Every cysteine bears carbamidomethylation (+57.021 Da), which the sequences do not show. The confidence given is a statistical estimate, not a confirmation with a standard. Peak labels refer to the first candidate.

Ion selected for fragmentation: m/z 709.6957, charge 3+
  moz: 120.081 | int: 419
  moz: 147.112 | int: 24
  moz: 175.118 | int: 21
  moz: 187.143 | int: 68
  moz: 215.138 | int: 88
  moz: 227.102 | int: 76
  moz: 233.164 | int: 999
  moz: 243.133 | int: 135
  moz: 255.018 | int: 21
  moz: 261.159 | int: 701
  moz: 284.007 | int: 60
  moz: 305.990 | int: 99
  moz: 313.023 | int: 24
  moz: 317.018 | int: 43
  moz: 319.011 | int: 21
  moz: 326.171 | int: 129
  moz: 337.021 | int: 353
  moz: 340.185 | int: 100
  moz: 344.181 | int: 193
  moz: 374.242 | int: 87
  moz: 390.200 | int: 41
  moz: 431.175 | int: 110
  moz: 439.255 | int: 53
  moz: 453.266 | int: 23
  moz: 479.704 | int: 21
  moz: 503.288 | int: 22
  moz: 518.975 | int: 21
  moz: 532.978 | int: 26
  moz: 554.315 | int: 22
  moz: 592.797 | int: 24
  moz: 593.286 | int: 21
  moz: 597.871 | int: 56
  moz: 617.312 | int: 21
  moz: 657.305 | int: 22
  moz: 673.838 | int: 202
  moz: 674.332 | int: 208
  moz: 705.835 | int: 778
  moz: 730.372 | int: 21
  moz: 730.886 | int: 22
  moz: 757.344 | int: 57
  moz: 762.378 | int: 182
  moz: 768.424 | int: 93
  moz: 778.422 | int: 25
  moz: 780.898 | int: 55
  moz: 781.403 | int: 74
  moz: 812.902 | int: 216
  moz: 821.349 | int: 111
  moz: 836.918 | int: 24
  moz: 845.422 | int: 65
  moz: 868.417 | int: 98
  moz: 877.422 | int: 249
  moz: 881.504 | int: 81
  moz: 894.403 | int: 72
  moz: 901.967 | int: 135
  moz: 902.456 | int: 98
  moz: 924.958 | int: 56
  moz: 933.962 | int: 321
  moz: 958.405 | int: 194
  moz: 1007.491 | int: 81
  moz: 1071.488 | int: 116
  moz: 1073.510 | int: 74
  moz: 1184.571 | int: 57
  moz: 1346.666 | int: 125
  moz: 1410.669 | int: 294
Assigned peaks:
431.175  y(4)
821.349  y(7)
958.405  y(8)
479.704  y(8) 2+
1071.488  y(9)
1184.571  y(10)
592.797  y(10) 2+
657.305  y(11) 2+
1410.669  y(12)
705.835  y(12) 2+
762.378  y(13) 2+
812.902  y(14) 2+
877.422  y(15) 2+
933.962  y(16) 2+
1007.491  y(17) 2+
261.159  b(2)
374.242  b(3)
503.288  b(4)
757.344  y(7)-CH4SO
894.403  y(8)-CH4SO
1346.666  y(12)-CH4SO
673.838  y(12)-CH4SO 2+
780.898  y(14)-CH4SO 2+
845.422  y(15)-CH4SO 2+
868.417  y(15)-H2O 2+
901.967  y(16)-CH4SO 2+
924.958  y(16)-H2O 2+
233.164  a(2)
187.143  int TL-CO
215.138  int TL
227.102  int PE
243.133  int LE
326.171  int LET-H2O
340.185  int LPE
344.181  int LET
390.200  int FLE
453.266  int LPEL
120.081  imm F
781.403  y(14)-CH4SO 2+ isotope
Top hit: LFLETLPELLHM(ox)SRPAED (0.99)
Mods: oxidation on M12
Elemental formula: C95H151N23O30S
Calculated mass: 2126.0718 Da
Mass error: -3.1 ppm
Backbone bonds with an ion: 12 of 17
Source protein: Acetylcholine receptor subunit delta (CHRND, Q07001)
Residues: 350-367
Observed mass: 2126.065 Da
Residues the ladder does not order: M12-R14, P15-D18

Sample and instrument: The sample was prepared from Homo sapiens. MS2 fragmentation method: HCD.